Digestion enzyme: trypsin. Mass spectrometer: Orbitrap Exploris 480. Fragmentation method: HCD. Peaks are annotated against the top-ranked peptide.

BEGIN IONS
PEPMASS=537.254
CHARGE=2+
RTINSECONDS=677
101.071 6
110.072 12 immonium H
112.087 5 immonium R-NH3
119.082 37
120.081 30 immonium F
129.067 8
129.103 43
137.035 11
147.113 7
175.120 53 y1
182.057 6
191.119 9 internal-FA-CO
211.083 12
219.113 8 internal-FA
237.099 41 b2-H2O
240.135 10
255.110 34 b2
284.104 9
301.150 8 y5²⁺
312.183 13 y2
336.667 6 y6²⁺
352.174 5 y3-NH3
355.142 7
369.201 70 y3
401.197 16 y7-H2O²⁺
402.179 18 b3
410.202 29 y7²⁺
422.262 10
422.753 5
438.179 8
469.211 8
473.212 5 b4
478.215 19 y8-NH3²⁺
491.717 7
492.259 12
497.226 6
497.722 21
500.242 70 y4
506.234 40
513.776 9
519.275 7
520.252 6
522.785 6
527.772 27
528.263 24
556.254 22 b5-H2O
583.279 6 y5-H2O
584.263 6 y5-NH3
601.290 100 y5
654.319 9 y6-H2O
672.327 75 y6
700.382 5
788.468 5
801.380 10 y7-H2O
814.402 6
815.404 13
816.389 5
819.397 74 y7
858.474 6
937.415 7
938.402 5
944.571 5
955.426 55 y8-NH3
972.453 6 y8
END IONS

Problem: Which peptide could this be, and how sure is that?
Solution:
1) TH[+15.9949]FATMGHR 0.90

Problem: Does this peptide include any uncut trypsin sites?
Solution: Count: 0.

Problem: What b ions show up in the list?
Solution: b2, b3 and b4.